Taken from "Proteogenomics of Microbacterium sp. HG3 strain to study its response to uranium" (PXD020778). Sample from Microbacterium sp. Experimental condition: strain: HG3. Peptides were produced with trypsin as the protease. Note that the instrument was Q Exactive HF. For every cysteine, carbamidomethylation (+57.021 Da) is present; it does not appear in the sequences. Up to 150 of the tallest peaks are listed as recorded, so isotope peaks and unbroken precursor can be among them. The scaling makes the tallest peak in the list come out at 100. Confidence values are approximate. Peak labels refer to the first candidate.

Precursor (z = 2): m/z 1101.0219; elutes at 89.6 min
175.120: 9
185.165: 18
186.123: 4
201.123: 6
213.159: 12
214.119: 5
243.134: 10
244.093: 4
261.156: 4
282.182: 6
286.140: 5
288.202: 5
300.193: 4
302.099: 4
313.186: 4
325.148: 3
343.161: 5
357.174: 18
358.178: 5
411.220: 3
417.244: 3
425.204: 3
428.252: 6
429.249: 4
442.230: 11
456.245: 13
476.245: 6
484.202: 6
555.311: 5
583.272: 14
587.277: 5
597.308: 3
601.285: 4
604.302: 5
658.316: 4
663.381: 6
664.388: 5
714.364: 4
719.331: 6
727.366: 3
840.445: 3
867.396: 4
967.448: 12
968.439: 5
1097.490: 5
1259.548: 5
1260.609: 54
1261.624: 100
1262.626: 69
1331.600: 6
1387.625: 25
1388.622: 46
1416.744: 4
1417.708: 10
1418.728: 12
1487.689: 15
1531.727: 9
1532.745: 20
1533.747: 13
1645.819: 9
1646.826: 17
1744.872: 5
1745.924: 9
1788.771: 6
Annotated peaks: none
Possible sequences: no reliable match
Observed mass: 2200.029 Da